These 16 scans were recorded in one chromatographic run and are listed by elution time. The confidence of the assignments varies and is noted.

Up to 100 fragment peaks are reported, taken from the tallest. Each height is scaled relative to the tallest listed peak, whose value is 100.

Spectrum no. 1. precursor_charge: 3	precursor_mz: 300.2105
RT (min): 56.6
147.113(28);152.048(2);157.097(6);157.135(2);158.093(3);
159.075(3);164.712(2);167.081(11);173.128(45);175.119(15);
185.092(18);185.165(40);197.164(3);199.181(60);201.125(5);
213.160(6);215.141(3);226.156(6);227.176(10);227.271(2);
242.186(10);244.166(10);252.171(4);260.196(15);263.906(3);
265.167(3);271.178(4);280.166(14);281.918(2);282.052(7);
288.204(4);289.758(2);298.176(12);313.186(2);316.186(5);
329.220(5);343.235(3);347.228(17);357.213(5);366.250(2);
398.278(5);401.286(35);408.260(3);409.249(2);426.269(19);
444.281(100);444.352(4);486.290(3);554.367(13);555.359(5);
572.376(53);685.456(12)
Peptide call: VLIKPSIK via the M+1 peak (confident)
Mods: none
Protein's organism: Rattus norvegicus
Observed mass: 897.610 Da (M+1 peak)
Peak identities:
y4	444.281
LI-CO internal	199.181
y5	572.376
SI-CO internal	173.128
a2	185.165
y1	147.113
y4-H2O	426.269
PS internal	185.092
y3	347.228
y2	260.196
PSI-H2O internal	280.166
y5-H2O	554.367
PSI internal	298.176
y6	685.456
PS-H2O internal	167.081
y2-H2O	242.186
LI internal	227.176
KP internal	226.156
b2	213.160
PS-CO internal	157.097
SI internal	201.125
y3-H2O	329.220
y6 2+	343.235
KPS internal	313.186

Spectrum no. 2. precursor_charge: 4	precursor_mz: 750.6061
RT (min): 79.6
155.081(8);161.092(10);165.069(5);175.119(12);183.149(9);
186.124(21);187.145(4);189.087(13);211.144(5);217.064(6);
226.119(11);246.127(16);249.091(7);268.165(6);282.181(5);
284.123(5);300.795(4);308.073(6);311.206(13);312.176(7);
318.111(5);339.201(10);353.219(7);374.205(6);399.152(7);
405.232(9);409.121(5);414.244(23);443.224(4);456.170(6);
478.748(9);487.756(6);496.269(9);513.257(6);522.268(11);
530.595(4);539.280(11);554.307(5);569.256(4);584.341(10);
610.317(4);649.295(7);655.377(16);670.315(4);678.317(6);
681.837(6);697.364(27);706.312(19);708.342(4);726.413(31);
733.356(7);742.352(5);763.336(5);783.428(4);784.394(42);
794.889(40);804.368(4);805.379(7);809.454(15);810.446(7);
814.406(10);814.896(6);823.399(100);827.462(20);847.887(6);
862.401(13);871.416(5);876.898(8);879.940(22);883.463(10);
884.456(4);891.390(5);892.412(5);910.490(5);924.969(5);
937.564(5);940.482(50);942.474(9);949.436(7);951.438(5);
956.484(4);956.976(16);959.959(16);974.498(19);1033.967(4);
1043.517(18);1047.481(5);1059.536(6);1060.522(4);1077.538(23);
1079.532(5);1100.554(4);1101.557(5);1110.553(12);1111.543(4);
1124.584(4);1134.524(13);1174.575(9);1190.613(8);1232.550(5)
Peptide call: TSGKPIAATM(+15.99)C(+57.02)IGPEGDLHGVSP(+15.99)GEC(+57.02)AVR (doubtful)
Observed mass: 2998.395 Da
Peak identities:
b8	726.413
b9	827.462
b10	974.498
b7	655.377
b9-H2O	809.454
b11	1134.524
b2	189.087
y1	175.119
a2	161.092
b6	584.341
b9-H2O 2+	405.232
b10-H2O 2+	478.748
y17 2+	876.898
PEGDLH internal	649.295
PEGD internal	399.152
PIAA internal	353.219
b4	374.205
IGP internal	268.165
b10 2+	487.756
PIA internal	282.181
TM(+15.99)C(+57.02) internal	409.121
GPE internal	284.123
y10	1047.481
y7	804.368
b10-H2O	956.484

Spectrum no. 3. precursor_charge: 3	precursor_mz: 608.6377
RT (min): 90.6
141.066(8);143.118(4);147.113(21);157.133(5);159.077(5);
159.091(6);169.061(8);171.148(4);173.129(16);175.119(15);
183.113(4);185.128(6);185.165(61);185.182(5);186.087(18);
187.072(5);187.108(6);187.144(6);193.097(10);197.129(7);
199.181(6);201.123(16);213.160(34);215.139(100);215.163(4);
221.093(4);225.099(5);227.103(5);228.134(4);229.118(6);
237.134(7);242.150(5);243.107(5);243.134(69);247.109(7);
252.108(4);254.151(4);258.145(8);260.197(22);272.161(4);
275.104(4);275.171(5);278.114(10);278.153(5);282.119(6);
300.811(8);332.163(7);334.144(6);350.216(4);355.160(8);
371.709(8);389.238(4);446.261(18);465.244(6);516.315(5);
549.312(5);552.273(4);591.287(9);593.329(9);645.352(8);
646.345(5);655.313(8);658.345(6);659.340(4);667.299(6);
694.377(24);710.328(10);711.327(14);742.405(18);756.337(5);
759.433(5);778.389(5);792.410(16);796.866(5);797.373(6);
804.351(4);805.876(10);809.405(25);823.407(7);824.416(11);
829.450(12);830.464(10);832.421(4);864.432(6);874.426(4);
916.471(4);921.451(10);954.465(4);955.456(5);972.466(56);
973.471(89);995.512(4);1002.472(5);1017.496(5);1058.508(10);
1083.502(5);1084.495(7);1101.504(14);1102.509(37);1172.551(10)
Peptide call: IVVSDHNHEGWLNFR via the M+1 peak (confident)
Mods: none
Observed mass: 1822.891 Da (M+1 peak)
Peak identities:
a2	185.165
b2	213.160
y6	792.410
y1	175.119
y8	1058.508
y9	1172.551
y7	921.451
y13 2+	805.876
y10 2+	655.313
y13-H2O 2+ 13C	797.373
immonium W	159.091
y12 2+	756.337
y4	549.312
y13-H2O 2+	796.866

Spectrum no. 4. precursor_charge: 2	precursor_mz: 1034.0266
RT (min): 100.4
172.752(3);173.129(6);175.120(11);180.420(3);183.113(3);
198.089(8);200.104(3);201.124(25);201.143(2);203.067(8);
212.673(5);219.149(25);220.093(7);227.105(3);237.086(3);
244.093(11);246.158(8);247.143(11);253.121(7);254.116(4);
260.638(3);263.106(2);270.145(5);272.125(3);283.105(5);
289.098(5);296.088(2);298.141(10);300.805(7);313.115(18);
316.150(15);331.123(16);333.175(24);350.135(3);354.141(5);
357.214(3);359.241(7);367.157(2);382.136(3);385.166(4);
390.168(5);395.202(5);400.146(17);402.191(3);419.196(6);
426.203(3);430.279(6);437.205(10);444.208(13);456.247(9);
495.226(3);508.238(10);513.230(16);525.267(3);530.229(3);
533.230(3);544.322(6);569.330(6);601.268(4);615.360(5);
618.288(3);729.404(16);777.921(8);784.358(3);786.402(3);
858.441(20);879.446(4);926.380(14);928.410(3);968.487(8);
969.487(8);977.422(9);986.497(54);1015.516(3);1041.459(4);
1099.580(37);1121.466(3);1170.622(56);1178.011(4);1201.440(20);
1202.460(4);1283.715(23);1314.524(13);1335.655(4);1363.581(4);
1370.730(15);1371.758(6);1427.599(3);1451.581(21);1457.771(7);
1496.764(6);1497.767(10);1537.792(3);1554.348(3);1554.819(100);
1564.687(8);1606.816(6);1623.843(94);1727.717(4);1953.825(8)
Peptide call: MYTGGVSSLAEQIANQLQR via the M+1 peak (leaning)
Observed mass: 2066.039 Da (M+1 peak)
Peak identities:
y10	1170.622
y9	1099.580
y11	1283.715
y6	729.404
y12	1370.730
y1	175.120
y13	1457.771
y4	544.322

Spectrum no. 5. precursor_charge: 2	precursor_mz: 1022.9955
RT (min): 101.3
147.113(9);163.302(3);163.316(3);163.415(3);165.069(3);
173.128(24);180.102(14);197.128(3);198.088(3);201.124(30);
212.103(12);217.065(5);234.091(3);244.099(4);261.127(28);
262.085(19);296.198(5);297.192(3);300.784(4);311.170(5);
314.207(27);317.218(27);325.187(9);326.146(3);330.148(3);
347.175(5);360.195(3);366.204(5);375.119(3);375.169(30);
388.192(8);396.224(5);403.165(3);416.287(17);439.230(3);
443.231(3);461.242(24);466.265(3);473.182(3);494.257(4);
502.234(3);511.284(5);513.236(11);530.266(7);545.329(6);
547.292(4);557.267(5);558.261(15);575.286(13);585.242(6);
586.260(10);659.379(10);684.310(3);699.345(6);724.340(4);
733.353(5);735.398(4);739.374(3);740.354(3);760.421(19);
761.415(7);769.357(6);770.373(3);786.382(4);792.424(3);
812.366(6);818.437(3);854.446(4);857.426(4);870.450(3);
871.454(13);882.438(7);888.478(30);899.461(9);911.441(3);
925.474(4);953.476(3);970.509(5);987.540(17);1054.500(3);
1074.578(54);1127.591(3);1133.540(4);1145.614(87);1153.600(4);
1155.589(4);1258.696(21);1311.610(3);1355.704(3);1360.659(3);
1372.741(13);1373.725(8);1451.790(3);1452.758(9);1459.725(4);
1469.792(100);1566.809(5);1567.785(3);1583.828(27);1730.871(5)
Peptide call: not identified
Observed mass: 2043.976 Da

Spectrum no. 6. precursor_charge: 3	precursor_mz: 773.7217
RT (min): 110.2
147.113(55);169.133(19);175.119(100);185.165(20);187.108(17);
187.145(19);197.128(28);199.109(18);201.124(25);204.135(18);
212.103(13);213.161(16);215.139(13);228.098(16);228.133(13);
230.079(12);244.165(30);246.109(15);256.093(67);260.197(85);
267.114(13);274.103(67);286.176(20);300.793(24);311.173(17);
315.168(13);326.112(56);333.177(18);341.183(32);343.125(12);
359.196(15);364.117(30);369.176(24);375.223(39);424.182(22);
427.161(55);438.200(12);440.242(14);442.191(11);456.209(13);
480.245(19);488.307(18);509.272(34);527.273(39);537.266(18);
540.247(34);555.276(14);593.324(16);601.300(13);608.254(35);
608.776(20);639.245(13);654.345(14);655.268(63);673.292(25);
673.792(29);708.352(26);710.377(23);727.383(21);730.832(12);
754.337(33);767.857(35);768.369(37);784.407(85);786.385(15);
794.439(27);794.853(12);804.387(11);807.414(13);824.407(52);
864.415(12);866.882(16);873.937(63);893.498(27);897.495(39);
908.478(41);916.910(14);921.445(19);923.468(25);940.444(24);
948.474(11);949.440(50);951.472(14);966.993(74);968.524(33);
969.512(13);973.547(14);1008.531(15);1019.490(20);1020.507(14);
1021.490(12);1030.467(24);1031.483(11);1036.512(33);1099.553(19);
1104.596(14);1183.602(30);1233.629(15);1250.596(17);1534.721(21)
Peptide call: N(-17.03)GTISVVLGGDHSMAIGSISGHAR (leaning)
Observed mass: 2318.143 Da
Peak identities:
y1	175.119
y8	784.407
y20-H2O 2+	966.993
b3	256.093
y18-H2O 2+	873.937
y17-H2O 2+	824.407
y9	897.495
y5	527.273
y16-H2O 2+	767.857
y10	968.524
a4	341.183
y19-H2O 2+	923.468
b4	369.176
y7	727.383
y16-H2O	1534.721
SVV internal	286.176
y11	1099.553
b6-H2O	537.266
a3	228.098
b6	555.276
b7	654.345
y4	440.242
b5	456.209
LGG internal	228.133
b9-NH3	807.414
b5-H2O	438.200
GGD internal	230.079

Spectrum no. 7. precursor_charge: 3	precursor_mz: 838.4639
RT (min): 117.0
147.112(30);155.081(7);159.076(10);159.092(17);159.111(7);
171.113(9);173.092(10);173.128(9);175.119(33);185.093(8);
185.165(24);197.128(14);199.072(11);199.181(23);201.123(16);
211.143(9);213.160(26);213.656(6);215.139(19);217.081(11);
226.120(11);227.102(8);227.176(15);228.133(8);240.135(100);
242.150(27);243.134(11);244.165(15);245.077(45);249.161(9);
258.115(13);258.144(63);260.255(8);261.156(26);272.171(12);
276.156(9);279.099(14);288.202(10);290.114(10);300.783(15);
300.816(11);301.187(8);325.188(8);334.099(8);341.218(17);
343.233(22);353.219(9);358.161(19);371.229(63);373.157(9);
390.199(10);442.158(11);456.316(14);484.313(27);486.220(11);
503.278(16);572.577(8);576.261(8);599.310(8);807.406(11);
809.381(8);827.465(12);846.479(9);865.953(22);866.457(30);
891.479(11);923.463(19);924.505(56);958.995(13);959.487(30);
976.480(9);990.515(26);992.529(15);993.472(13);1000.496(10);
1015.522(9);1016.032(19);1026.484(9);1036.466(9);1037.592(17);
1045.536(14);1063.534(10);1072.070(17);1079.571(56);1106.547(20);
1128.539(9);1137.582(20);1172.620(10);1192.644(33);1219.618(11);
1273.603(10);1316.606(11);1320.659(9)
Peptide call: GTVIIIAN(+0.98)HGDRIDIPPGAVLENK (fairly confident)
Mods: deamidation on N8
Protein's organism: Rattus norvegicus
Observed mass: 2512.370 Da
Peak identities:
b3-H2O	240.135
b4	371.229
b3	258.144
y9	924.505
y16 2+ 13C	866.457
y1	147.112
b5	484.313
y2	261.156
a4	343.233
y16 2+	865.953
y17 2+	923.463
y19 2+ 13C	1016.032
GAVL internal	341.218
y10	1037.592
y20 2+	1072.070
y4	503.278
a5	456.316
y18 2+	958.995
y8	827.465
PGA internal	226.120
b2	159.076
y3	390.199
y19 2+	1015.522
b4-H2O	353.219
GAV internal	228.133
PGAV internal	325.188

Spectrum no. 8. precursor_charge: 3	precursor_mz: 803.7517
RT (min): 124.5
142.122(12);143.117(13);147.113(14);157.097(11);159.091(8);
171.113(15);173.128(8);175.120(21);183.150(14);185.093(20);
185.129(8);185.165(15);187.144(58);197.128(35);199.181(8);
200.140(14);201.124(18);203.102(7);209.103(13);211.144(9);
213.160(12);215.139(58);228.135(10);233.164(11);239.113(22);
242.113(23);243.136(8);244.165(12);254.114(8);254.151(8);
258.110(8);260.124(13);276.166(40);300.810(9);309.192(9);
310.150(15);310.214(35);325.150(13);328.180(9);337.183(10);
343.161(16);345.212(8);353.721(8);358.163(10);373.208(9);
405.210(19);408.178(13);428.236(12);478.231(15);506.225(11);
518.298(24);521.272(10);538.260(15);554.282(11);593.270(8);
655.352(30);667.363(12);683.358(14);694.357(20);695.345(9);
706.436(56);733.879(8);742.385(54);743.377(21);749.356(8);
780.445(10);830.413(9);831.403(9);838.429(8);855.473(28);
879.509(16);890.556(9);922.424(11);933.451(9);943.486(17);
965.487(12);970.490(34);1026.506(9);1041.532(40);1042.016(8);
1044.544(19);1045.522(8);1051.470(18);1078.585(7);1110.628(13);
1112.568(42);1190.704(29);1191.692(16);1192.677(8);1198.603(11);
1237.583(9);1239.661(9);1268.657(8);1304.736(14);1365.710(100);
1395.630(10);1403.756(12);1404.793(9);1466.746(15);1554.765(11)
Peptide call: LTLYDIAH(+15.99)TPGVAADLSHIETR (leaning)
Observed mass: 2408.233 Da
Peak identities:
y13	1365.710
b2	215.139
a2	187.144
y6	742.385
y10	1112.568
y9	1041.532
y2	276.166
b3-H2O	310.214
b2-H2O	197.128
y8	970.490
y5	655.352
y7	855.473
y4	518.298
y1	175.120
b9	1044.544
y3	405.210
LS internal	201.124
b8	943.486
y14	1466.746
VA internal	171.113
y13 2+	683.358
VA-CO internal	143.117
y7 2+	428.236
GV internal	157.097
b15	1554.765
b11	1198.603
GVA internal	228.135
y9 2+	521.272
y5 2+	328.180
AAD internal	258.110
y14 2+	733.879
y12	1268.657
IA internal	185.129
PGV internal	254.151
y7-NH3	838.429
LS-CO internal	173.128

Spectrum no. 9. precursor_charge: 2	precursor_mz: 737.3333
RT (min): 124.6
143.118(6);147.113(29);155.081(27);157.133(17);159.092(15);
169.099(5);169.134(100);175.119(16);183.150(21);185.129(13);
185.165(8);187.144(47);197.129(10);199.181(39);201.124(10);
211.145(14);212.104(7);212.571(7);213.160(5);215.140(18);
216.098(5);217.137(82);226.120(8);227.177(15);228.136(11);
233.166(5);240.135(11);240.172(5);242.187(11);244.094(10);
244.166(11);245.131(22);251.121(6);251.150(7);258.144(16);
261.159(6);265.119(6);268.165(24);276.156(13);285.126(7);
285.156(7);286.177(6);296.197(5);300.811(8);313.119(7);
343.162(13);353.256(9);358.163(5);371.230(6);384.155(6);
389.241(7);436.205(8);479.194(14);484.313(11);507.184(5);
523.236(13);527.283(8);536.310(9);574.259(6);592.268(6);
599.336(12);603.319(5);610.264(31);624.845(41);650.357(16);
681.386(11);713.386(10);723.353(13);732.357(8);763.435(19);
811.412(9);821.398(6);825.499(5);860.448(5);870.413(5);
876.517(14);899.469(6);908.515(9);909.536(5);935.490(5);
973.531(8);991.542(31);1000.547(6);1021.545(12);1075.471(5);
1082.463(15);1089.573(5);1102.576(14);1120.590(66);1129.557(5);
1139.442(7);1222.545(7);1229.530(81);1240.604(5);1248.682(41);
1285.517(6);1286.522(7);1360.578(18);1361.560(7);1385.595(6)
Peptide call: LMFN(-17.03)DFLSSSSDK (leaning)
Observed mass: 1472.652 Da
Peak identities:
a2	217.137
y11	1229.530
y6	610.264
y1	147.113
b2	245.131
y12	1360.578
y10	1082.463
y5	523.236
y7	723.353
y4	436.205
y6-H2O	592.268
FN(-17.03)DF internal	507.184
y8	870.413

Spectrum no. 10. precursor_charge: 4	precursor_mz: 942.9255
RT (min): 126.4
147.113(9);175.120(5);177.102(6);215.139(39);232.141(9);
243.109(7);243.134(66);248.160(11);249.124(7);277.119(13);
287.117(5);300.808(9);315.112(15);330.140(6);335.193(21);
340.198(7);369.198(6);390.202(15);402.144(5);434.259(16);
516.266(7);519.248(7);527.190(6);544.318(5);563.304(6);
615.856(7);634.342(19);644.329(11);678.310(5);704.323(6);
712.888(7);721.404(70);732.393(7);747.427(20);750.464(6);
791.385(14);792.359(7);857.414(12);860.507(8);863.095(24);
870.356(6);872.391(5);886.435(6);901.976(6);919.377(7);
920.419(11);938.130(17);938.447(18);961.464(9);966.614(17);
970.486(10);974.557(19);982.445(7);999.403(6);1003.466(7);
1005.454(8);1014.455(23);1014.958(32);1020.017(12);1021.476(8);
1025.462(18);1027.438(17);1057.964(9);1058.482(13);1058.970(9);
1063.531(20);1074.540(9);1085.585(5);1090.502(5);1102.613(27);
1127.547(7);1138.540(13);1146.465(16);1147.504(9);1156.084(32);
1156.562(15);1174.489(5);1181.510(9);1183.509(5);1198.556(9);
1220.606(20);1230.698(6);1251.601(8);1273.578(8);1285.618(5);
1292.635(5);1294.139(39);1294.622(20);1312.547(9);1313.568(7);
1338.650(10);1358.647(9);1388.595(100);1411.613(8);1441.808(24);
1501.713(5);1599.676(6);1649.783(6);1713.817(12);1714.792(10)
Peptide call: GFSKEELETC(+57.02)MVNQSPGC(+57.02)PDYSILSFM(+15.99)GAFHGR via the M+1 peak (fairly confident)
Mods: carbamidomethylation on C10, carbamidomethylation on C18 and oxidation on M27
Protein's organism: Rattus norvegicus
Observed mass: 3767.673 Da (M+1 peak)
Peak identities:
y18 2+ 13C	1014.958
y18 2+	1014.455
y8	938.447
y9	1025.462
b7	791.385
y10	1138.540
y15	1713.817
y15 2+	857.414
b8	920.419
y6	644.329
y12	1338.650
y10-CH4SO	1074.540
y9-CH4SO	961.464
b11	1312.547
y2	232.141
b10	1181.510
y19 2+	1057.964
b9	1021.476
y18-H2O 2+	1005.454
b12	1411.613
y4	516.266
b9-H2O	1003.466
a2	177.102
y3	369.198
y13	1501.713
y1	175.120
b6	678.310

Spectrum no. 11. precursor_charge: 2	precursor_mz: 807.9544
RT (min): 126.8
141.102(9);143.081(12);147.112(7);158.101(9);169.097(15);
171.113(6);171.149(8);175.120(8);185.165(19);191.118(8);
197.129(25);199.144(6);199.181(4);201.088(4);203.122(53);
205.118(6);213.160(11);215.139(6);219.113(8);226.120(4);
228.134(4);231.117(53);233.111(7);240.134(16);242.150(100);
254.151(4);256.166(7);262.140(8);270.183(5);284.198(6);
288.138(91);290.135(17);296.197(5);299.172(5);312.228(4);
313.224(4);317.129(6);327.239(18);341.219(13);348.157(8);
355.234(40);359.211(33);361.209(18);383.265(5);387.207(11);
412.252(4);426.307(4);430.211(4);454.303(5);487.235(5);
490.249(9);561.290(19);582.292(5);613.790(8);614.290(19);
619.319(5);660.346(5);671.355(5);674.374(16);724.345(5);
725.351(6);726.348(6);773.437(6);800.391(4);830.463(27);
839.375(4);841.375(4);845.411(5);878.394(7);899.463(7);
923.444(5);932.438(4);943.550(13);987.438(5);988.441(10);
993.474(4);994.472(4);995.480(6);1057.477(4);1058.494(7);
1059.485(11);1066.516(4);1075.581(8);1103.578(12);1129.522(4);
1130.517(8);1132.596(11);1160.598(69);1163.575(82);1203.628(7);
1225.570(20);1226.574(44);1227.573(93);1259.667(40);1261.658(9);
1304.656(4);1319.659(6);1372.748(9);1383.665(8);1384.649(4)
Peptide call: AAVIVGC(+57.02)IGVIAEVDK via the M+1 peak (confident)
Mods: carbamidomethylation on C7
Protein's organism: Rattus norvegicus
Observed mass: 1613.894 Da (M+1 peak)
Peak identities:
b3	242.150
y11	1160.598
b4	355.234
y12	1259.667
y8	830.463
y5	561.290
y3	361.209
a4	327.239
y6	674.374
y9	943.550
GVIA internal	341.219
y10	1103.578
b2	143.081
y4	490.249
y13	1372.748
y2	262.140
y1	147.112
AVI internal	284.198
y7	773.437
VGC(+57.02) internal	317.129
b5	454.303
b7	671.355
IVG internal	270.183
AVIV internal	383.265
IVGC(+57.02) internal	430.211
VIV internal	312.228
a5	426.307

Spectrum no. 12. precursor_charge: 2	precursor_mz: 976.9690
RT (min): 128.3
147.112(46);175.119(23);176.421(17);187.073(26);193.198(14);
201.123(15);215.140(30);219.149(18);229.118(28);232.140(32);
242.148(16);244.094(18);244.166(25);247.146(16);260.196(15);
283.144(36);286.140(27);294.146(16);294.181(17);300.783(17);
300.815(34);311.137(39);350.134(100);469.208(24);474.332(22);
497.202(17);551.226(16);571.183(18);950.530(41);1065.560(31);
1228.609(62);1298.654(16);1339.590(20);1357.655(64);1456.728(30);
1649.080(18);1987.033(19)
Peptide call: GEYFVEYDGGNTFTILK (confident)
Mods: none
Observed mass: 1951.923 Da
Peak identities:
b3	350.134
y12	1357.655
y11	1228.609
y1	147.112
y9	950.530
YF internal	311.137
YF-CO internal	283.144
y10	1065.560
y13	1456.728
TI internal	215.140
VE internal	229.118
b2	187.073
a4	469.208
y4	474.332
FV-CO internal	219.149
b4	497.202
FV internal	247.146
VE-CO internal	201.123
y2	260.196

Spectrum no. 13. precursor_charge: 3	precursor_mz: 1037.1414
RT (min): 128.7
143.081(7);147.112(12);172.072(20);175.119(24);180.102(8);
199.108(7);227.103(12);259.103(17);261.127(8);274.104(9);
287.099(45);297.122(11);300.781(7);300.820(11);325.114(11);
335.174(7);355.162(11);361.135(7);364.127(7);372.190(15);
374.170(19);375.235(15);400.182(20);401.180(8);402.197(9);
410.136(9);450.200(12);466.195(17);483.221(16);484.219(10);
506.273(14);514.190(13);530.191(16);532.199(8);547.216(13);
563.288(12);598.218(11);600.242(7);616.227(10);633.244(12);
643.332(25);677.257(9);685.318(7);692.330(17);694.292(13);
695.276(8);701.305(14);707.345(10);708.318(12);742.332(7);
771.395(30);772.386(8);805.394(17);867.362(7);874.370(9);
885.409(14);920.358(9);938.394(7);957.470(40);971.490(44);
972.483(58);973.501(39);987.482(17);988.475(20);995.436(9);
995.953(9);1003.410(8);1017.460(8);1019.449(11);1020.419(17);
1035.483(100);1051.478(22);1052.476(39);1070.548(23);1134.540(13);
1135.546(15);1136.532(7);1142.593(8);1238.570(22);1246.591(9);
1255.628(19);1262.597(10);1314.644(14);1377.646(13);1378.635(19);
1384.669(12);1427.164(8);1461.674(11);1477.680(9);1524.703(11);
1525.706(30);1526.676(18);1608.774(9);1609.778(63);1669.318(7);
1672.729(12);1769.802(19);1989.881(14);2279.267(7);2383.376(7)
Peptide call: GNSTGDTPEFLGYC(+57.02)PQENALWQHMTVR via the M+1 peak (confident)
Mods: carbamidomethylation on C14
Observed mass: 3108.402 Da (M+1 peak)
Peak identities:
y13	1609.778
y7	957.470
y6	771.395
y5	643.332
y1	175.119
y8	1070.548
y20 2+	1238.570
b2	172.072
y10	1255.628
y14	1769.802
PEF internal	374.170
b3	259.103
y13 2+	805.394
y3	375.235
y14 2+	885.409
y16	1989.881
y4	506.273
b6-H2O	514.190
b7	633.244
y11	1384.669
PQE internal	355.162
b7-NH3	616.227
TGD internal	274.104
y16 2+	995.436
b6	532.199
STGD internal	361.135

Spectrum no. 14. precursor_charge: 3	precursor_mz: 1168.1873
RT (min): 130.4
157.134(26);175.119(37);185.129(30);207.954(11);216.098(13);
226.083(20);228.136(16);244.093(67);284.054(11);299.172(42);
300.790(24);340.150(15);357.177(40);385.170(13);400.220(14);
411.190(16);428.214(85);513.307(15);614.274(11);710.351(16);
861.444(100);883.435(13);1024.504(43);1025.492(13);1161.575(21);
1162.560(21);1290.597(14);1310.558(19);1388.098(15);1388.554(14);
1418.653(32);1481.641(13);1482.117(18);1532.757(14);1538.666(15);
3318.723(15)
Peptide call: ALNEIDAGVC(+57.02)EEM(+15.99)TYEEIQEHYPEEFALR via the M+1 peak (fairly confident)
Mods: carbamidomethylation on C10 and oxidation on M13
Observed mass: 3501.540 Da (M+1 peak)
Peak identities:
y7	861.444
b4	428.214
NE internal	244.093
y8	1024.504
b3	299.172
LNE internal	357.177
y1	175.119
y11	1418.653
b2	185.129
a2	157.134
y9	1161.575
NE-H2O internal	226.083
b4-NH3	411.190
LN internal	228.136
y22 2+	1388.098
y10	1290.597
a4	400.220
NE-CO internal	216.098
b9	883.435
b10-H2O	1025.492

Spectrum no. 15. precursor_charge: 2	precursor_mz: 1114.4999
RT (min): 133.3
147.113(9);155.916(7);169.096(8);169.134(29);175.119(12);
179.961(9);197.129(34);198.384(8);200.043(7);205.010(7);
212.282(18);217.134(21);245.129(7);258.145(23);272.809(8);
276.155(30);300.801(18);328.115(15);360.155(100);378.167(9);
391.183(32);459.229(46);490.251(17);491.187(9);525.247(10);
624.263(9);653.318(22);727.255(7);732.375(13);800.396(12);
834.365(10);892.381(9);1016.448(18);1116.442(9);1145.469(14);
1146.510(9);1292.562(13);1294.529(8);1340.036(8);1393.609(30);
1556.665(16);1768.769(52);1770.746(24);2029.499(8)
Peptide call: VPFDPDYTFESEFYVDEK via the M+1 peak (confident)
Mods: none
Protein's organism: Rattus norvegicus
Observed mass: 2226.985 Da (M+1 peak)
Peak identities:
PFD internal	360.155
y14	1768.769
b4	459.229
b2	197.129
y3	391.183
y11	1393.609
y2	276.155
a2	169.134
y2-H2O	258.145
y5	653.318
PF-CO internal	217.134
y8	1016.448
y4	490.251
y12	1556.665
DPD internal	328.115
y10	1292.562
y6	800.396
b7	834.365
y1	147.113
TFE internal	378.167
PDYTF internal	624.263
PF internal	245.129

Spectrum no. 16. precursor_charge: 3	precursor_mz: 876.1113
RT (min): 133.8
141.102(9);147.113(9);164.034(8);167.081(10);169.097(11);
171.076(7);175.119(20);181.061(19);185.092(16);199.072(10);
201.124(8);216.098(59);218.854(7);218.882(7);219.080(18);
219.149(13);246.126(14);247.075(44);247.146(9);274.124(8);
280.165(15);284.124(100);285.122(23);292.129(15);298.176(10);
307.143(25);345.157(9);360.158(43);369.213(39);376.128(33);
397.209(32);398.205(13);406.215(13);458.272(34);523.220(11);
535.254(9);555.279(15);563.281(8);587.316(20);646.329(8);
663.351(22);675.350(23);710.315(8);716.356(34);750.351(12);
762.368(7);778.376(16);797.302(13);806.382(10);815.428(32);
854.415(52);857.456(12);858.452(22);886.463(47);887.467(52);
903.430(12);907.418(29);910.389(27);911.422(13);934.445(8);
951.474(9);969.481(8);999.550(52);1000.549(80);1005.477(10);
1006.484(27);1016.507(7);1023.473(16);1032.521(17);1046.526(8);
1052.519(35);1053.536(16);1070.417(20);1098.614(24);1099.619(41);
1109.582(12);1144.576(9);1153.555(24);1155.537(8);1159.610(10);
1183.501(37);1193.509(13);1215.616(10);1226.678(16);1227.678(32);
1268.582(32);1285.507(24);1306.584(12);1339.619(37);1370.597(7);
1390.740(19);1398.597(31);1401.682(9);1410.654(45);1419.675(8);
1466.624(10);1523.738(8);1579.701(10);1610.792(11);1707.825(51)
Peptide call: GIVQNLHSM(+15.99)LPFQQLQEWGVER via the M+1 peak (tentative) / GIVQNLHSM(+15.99)LPFQ(+0.98)QLQEWGVER (doubtful)
Observed mass: 2625.312 Da (M+1 peak)
Peak identities, taking the likeliest candidate:
y13 2+	815.428
y1	175.119
b10	1109.582
y7	903.430
y9	1144.576
y11-H2O	1401.682
y11	1419.675
y5	646.329
y8	1016.507

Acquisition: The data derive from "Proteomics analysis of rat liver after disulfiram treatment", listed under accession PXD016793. Organism of origin: Rattus norvegicus. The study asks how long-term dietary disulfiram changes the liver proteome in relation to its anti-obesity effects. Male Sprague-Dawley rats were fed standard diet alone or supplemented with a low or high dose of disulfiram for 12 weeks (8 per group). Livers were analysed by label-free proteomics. Recorded for this sample: strain: Sprague-Dawley; material: liver; treatment: none (standard diet alone); dose: 0 mg/kg body weight; medium: standard diet; time: 12 weeks. Proteolysis was carried out with trypsin. For these measurements the instrument was Q Exactive and fragmentation was done by HCD.